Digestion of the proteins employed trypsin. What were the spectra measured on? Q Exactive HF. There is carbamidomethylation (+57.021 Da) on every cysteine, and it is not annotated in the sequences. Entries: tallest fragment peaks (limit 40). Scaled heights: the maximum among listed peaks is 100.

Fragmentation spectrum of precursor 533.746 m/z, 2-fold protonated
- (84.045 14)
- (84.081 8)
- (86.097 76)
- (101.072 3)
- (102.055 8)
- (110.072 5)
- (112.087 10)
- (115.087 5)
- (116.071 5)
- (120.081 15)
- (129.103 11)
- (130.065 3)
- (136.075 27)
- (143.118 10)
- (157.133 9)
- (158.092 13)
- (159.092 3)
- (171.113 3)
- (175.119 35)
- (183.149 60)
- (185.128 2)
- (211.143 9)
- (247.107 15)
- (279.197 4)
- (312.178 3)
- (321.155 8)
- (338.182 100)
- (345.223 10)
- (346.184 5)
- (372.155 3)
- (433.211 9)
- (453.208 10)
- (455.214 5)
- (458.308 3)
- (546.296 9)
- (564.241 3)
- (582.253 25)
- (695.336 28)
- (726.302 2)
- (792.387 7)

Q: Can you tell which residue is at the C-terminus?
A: R (arginine).

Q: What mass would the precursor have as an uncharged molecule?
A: Neutral mass: 1065.477 Da; formula: (m/z − 1.00728) × 2.

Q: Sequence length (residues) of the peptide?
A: 8 amino acid residues.

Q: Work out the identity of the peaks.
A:
a1 84.045
imm(L/I) 86.097
imm(Q) 101.072
imm(E) 102.055
imm(R-17) 112.087
imm(Y) 136.075
y1-17 158.092
y1 175.119
internal PI-28 183.149
internal PI 211.143
a2 247.107
y2-17 321.155
y2 338.182
b3 372.155
y3 453.208
internal PIED 455.214
y4-18 564.241
y4 582.253
y5 695.336
y6 792.387

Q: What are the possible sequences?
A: [-17.0265]-QYPIEDYR (very strong, 99%)

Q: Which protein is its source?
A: Elongation factor G (fusA, A0A1I7NCV8, Hyphomicrobium facile), residues 4 to 11 (not unique: other genes encoding it, 1).

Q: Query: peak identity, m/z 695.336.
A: The peak at m/z 695.336 comes from y5, that is, the last 5 residues (IEDYR), charge 1+.

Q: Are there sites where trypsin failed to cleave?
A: Zero.